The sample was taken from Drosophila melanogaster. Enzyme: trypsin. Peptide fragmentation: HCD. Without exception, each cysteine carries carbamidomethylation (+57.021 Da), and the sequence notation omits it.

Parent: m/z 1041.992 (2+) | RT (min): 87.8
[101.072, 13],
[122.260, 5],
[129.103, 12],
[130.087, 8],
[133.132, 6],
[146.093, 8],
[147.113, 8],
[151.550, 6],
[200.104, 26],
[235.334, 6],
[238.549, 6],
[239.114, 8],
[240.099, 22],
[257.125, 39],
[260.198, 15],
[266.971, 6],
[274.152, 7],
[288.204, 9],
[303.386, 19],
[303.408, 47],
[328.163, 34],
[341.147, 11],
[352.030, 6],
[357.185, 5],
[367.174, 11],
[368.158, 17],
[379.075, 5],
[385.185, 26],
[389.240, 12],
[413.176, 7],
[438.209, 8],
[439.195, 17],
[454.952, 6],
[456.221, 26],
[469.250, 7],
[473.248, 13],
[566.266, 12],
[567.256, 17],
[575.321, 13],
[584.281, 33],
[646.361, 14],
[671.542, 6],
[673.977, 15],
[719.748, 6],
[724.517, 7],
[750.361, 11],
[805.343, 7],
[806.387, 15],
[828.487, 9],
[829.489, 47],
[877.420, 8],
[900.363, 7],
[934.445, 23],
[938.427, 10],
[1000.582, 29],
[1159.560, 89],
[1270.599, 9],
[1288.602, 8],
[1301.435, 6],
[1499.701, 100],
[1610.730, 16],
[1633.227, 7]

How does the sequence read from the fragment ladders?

The precursor at m/z 1041.992 with charge 2+ has a neutral mass of 2081.969 Da.

We read the y series from the C-terminus, starting from water plus a proton (19.018):
y1 147.113: +128.095 = K
y2 260.198: +113.085 = L/I
y3 389.240: +129.042 = E
y4 575.321: +186.081 = W
y5 646.361: +71.040 = A
y6 806.387: +160.026 = C(+57.02)
y7 877.420: +71.033 = A
y8 934.445: +57.025 = G
y10 1159.560: +225.115 = a gap (could be P + Q, in either order)
y11 1288.602: +129.042 = E
y13 1499.701: +211.099 = a gap (could be N + P, in either order)
Whole peptide (MH+) minus the last y ion: 583.28 = a gap that this step does not resolve

b ions read from the N-terminal end; the starting point is a proton (1.007):
b2 200.104: +199.097 = a gap (could be A + Q, in either order)
b3 328.163: +128.059 = Q
b4 456.221: +128.058 = Q
b5 584.281: +128.060 = Q

That gives <199.097>QQQ<211.099>E<225.115>GACAWELK; these steps do not settle the rest. Each L may be isoleucine.

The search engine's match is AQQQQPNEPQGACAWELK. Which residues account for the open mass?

199.097 = AQ (calculated 199.096)
211.099 = PN (calculated 211.096)
225.115 = PQ (calculated 225.111)
Its calculated mass is 2081.959 Da, and the precursor gives 2081.969.

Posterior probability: 0.99
What each peak is:
- 101.072: immonium Q
- 129.103: y1-H2O
- 130.087: y1-NH3
- 147.113: y1
- 200.104: b2
- 257.125: int(QQ)
- 260.198: y2
- 328.163: b3
- 341.147: int(PNE)
- 385.185: int(QQQ)
- 389.240: y3
- 438.209: b4-H2O
- 439.195: b4-NH3
- 456.221: b4
- 566.266: b5-H2O
- 567.256: b5-NH3
- 575.321: y4
- 584.281: b5
- 646.361: y5
- 806.387: y6
- 877.420: y7
- 934.445: y8
- 1159.560: y10
- 1270.599: y11-H2O
- 1288.602: y11
- 1499.701: y13
- 1610.730: y14-NH3